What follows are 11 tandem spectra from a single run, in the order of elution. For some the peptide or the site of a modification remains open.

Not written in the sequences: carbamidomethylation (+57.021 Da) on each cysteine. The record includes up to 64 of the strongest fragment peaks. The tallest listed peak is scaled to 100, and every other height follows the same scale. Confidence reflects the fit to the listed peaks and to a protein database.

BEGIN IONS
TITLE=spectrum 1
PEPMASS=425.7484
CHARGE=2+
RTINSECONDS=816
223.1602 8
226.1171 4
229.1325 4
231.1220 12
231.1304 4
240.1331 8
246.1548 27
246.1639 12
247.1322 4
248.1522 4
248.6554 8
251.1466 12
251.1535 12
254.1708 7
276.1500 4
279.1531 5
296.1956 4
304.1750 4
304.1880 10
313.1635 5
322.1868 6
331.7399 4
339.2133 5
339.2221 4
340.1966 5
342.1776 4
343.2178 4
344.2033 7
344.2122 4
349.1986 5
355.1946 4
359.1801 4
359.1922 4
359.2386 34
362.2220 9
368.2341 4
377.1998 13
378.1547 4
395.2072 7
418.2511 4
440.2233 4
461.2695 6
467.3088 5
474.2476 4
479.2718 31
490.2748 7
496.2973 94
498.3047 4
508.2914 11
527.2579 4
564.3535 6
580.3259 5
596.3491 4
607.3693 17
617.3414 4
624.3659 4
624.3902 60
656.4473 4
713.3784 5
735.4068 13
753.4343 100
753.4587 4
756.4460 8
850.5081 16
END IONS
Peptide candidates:
  PEKHLAR	almost certain
Theoretical neutral mass: 849.4821 Da; Cleavages seen: 5 of 6; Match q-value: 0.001; Species: Escherichia coli; Order not fixed by the main ion series: A6-R7
Peak assignments:
246.1548  y2
359.2386  y3
496.2973  y4
248.6554  y4^2
624.3902  y5
753.4343  y6
355.1946  b3
479.2718  y4-NH3
607.3693  y5-NH3
304.1880  y5-NH3^2
474.2476  b4-H2O
322.1868  int HLA

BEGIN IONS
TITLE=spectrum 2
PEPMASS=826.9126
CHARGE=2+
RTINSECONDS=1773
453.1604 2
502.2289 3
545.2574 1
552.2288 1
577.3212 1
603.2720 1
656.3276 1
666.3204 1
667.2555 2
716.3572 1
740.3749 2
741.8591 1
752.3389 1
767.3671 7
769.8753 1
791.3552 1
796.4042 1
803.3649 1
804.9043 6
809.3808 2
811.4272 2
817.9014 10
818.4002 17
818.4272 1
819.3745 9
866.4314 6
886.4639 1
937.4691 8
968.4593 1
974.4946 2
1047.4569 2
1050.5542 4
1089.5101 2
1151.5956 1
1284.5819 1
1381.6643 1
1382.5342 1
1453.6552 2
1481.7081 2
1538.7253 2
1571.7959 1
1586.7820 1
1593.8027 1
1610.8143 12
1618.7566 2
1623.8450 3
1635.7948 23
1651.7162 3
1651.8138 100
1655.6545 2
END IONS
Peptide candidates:
  K(+43.01)TNDTLAVTGEAFSR	about even
  (+43.01)-KTNDTLAVTGEAFSR	less likely
The doubt is over which residue is modified.
Species: Escherichia coli
Peak assignments (first sequence):
666.3204  y6
767.3671  y7
866.4314  y8
937.4691  y9
1050.5542  y10
1151.5956  y11
1481.7081  y14
502.2289  b4
603.2720  b5
716.3572  b6
886.4639  b8
817.9014  prec-H2O^2
818.4002  prec-NH3^2

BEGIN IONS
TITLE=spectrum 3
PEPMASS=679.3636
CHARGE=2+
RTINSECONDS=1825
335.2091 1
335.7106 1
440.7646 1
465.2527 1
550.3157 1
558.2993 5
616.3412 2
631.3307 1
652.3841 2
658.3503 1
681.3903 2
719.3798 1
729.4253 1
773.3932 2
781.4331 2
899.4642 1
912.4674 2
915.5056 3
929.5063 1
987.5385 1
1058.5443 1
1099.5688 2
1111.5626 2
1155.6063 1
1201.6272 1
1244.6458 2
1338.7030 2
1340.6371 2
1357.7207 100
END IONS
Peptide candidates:
  IESVMEPLRQR	highly likely
Theoretical neutral mass: 1356.7184 Da; Cleavages seen: 5 of 10; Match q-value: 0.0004; Species: Escherichia coli; Order not fixed by the main ion series: S3-V4, M5-E6, P7-L8, R9-R11
Peak assignments:
335.2091  y5^2
929.5063  y7
465.2527  y7^2
558.2993  y9^2
1244.6458  y10
899.4642  b8
652.3841  y5-NH3
781.4331  y6-NH3
912.4674  y7-NH3
1357.7207  prec

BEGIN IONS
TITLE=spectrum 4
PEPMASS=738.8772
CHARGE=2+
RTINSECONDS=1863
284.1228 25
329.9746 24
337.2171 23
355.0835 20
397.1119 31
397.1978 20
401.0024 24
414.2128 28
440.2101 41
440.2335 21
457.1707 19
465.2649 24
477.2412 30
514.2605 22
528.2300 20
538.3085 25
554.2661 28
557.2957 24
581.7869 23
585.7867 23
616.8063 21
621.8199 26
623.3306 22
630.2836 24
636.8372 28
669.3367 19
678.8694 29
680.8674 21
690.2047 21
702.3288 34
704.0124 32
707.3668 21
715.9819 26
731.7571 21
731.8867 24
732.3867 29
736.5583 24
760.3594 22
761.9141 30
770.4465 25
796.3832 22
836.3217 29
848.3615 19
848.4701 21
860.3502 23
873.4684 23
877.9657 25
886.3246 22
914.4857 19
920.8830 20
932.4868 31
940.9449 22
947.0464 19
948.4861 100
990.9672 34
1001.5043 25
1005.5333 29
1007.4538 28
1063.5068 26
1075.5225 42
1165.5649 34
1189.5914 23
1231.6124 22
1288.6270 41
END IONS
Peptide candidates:
  AAGLKTQFMGPEGVA	about even
Peak assignments:
948.4861  b9
1005.5333  b10
1231.6124  b12
1288.6270  b13

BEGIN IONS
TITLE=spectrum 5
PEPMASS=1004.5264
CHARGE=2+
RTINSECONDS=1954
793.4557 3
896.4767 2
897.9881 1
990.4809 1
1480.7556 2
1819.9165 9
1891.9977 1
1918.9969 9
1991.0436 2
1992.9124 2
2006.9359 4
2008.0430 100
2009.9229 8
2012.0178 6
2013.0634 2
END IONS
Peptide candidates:
  DVSLLHKPTTQISDFHVA	about even
Peak assignments:
1480.7556  y13
793.4557  b7
1819.9165  b16
1918.9969  b17
2008.0430  prec

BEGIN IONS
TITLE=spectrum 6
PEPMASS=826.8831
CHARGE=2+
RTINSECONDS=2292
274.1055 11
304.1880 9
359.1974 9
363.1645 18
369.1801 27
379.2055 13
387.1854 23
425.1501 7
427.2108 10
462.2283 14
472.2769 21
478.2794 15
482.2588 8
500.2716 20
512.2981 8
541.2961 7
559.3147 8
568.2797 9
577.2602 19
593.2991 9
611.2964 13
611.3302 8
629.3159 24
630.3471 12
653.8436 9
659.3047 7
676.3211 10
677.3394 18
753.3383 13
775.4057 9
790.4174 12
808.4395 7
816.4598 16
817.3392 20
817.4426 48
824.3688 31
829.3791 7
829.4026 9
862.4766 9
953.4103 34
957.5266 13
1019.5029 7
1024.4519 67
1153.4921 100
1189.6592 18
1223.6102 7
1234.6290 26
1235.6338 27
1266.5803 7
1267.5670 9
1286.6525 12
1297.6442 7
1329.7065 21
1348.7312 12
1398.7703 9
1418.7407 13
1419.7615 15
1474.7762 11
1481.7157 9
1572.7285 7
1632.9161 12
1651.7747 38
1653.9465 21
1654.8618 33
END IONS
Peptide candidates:
  DGTLIEAEACDVGFR	almost certain
Theoretical neutral mass: 1651.7512 Da; Cleavages seen: 10 of 14; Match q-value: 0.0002; Species: Escherichia coli; Order not fixed by the main ion series: D1-T3, G13-R15
Peak assignments:
379.2055  y3
478.2794  y4
593.2991  y5
753.3383  y6
824.3688  y7
953.4103  y8
1024.4519  y9
1153.4921  y10
577.2602  y10^2
1266.5803  y11
274.1055  b3
387.1854  b4
500.2716  b5
629.3159  b6
829.4026  b8
369.1801  b4-H2O
482.2588  b5-H2O
611.2964  b6-H2O
472.2769  a5

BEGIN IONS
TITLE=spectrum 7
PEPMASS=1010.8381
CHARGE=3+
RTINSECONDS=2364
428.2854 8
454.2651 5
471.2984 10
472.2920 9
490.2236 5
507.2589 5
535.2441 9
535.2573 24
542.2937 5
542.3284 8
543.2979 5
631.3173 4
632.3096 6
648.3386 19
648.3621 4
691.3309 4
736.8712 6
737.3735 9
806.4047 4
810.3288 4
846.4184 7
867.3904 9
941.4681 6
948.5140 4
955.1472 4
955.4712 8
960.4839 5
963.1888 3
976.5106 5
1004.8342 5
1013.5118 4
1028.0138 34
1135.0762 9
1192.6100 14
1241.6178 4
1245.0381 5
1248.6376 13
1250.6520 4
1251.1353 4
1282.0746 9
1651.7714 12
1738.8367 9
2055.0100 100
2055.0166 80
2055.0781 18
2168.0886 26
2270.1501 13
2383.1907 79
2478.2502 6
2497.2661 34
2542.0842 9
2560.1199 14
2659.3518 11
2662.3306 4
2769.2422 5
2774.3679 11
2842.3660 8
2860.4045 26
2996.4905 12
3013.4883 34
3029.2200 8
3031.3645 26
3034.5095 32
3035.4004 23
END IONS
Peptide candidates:
  GISNYINTIPVEEQPEYPGNLELERR	highly likely
Theoretical neutral mass: 3029.5094 Da; Cleavages seen: 9 of 25; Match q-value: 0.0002; Species: Escherichia coli; Order not fixed by the main ion series: G1-I2, S3-N4, P10-Q14, P15-Y17, P18-R26
Peak assignments:
542.2937  y9^2
736.8712  y12^2
2055.0166  y17
1028.0138  y17^2
2168.0886  y18
1135.0762  y19^2
2383.1907  y20
1248.6376  y21^2
2659.3518  y22
2860.4045  y24
535.2573  b5
648.3386  b6
976.5106  b9
2478.2502  y21-H2O
2842.3660  y24-H2O
631.3173  b6-NH3
507.2589  a5
948.5140  a9
1004.8342  prec-H2O^3
737.3735  y12^2 M+1

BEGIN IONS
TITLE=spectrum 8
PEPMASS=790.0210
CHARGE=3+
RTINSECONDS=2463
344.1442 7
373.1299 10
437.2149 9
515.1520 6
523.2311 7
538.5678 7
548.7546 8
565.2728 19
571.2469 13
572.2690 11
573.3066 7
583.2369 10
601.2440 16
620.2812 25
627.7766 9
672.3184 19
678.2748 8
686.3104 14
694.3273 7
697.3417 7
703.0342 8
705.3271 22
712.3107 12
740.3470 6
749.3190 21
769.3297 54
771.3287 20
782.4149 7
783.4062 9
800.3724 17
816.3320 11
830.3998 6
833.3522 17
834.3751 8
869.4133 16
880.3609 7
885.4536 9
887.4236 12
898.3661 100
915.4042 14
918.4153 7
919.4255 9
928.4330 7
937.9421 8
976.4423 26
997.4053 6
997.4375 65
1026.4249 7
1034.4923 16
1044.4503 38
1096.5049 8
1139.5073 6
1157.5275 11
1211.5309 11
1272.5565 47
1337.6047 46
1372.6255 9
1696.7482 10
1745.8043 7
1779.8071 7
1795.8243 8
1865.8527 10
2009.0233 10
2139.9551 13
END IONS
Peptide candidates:
  VEDGTGLQDELDVVEGM(+15.99)QFDR	almost certain
Theoretical neutral mass: 2367.0536 Da; Cleavages seen: 14 of 20; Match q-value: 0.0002; Species: Escherichia coli; Order not fixed by the main ion series: V1-E2, G4-L7, F19-R21
Peak assignments:
437.2149  y3
565.2728  y4
712.3107  y5
769.3297  y6
898.3661  y7
997.4375  y8
1096.5049  y9
548.7546  y9^2
1211.5309  y10
1696.7482  y14
2139.9551  y19
344.1442  b3
672.3184  b7
800.3724  b8
915.4042  b9
1044.4503  b10
1157.5275  b11
1272.5565  b12
705.3271  y6-CH4SO
834.3751  y7-CH4SO
880.3609  y7-H2O
1026.4249  b10-H2O
1139.5073  b11-H2O

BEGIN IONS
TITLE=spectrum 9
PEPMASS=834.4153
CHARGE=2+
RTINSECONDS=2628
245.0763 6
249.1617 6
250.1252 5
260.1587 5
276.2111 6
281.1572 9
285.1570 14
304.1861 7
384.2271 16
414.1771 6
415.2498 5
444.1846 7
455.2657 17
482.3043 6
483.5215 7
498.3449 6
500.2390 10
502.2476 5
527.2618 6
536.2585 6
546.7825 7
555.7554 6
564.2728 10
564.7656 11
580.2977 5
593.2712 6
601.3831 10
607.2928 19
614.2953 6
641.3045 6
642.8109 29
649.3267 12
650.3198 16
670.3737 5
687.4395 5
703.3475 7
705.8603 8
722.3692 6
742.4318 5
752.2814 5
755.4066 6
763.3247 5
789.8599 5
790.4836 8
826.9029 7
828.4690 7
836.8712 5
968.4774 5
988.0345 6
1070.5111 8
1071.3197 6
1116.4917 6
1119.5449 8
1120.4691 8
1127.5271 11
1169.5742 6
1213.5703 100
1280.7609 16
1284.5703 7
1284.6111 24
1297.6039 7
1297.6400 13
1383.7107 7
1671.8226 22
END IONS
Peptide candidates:
  (+43.01)-AGLVAPDETTFNYVK	less likely
Peak assignments:
1213.5703  y10
607.2928  y10^2
1284.6111  y11
642.8109  y11^2
285.1570  b3
384.2271  b4
455.2657  b5
649.3267  b7-H2O
1127.5271  b11-H2O

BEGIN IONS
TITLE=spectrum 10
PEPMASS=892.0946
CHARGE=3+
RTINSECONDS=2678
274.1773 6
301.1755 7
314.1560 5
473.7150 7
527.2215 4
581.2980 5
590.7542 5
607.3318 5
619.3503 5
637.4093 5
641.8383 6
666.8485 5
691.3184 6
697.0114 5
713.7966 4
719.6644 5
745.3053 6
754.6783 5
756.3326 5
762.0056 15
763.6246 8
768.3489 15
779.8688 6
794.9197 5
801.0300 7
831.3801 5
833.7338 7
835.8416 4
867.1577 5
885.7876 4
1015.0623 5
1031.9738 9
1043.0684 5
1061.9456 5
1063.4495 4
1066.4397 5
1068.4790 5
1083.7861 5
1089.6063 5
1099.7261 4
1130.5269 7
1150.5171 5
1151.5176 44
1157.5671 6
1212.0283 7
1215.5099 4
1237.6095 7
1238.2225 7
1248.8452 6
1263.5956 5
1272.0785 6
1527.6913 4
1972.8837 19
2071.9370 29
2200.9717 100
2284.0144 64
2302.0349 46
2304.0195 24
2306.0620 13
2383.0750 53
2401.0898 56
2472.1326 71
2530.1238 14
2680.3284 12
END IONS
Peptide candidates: no peptide assigned

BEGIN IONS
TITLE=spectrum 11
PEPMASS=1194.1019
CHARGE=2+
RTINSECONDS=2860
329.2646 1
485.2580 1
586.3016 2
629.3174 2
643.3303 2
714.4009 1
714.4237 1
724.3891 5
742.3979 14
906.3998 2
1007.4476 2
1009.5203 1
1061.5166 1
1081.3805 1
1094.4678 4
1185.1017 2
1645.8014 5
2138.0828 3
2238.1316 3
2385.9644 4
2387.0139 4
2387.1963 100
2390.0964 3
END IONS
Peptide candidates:
  IEELTGVPIDIISTGPDRTETM	highly likely
Theoretical neutral mass: 2386.1938 Da; Cleavages seen: 8 of 21; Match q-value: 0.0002; Species: Escherichia coli; Order not fixed by the main ion series: I1-L4, P8-I12, G15-T21
Peak assignments:
906.3998  y8
1007.4476  y9
1094.4678  y10
1645.8014  y15
485.2580  b4
586.3016  b5
643.3303  b6
742.3979  b7
2238.1316  b21
724.3891  b7-H2O
714.4009  a7
1185.1017  prec-H2O^2
2387.1963  prec

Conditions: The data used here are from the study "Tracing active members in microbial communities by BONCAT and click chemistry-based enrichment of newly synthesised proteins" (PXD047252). The study's record names Saccharomyces cerevisiae and Escherichia coli str. K-12 substr. W3110. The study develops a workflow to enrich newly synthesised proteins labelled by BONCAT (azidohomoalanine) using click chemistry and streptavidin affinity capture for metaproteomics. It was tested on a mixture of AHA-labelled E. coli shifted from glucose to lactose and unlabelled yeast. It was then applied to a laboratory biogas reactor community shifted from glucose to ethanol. Cleavage enzyme: trypsin. Acquired on Bruker Daltonics timsTOF series.